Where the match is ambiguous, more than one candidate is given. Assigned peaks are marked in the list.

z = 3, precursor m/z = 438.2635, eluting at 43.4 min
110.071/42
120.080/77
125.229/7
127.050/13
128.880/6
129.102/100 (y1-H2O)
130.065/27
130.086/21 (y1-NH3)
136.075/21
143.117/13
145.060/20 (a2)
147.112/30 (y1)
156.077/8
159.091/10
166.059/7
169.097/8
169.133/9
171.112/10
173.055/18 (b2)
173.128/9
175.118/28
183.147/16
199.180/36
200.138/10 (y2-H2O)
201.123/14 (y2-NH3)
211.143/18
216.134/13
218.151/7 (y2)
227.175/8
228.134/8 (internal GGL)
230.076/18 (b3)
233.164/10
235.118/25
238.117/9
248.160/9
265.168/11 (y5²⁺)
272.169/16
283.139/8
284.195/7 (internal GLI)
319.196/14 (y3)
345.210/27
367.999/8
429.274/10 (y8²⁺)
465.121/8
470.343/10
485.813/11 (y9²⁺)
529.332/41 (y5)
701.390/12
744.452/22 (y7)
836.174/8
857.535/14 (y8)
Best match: DGGLILSKPLTAK [99%]
Modified residues: none; Precursor error: -5.7 ppm; Share of listed intensity explained: 41%; Bond coverage: 9 of 12; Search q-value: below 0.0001; Species: Nitrospira moscoviensis; Measured neutral mass: 1311.769 Da; Residues whose order the peaks leave open: D1-G2, S7-K8, P9-L10

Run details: The specimen is from Nitrospira moscoviensis. Sample conditions: run type: fraction series; strain: M-1; genome: NZ_CP011801.1; material: cells; medium: NOB mineral salts medium with nitrite; setting: membrane bioreactor, steady state; extract: soluble protein fraction, high pH reversed-phase fractionated; fraction: high pH fraction 6. Digestion enzyme: trypsin. Data were collected on Q Exactive.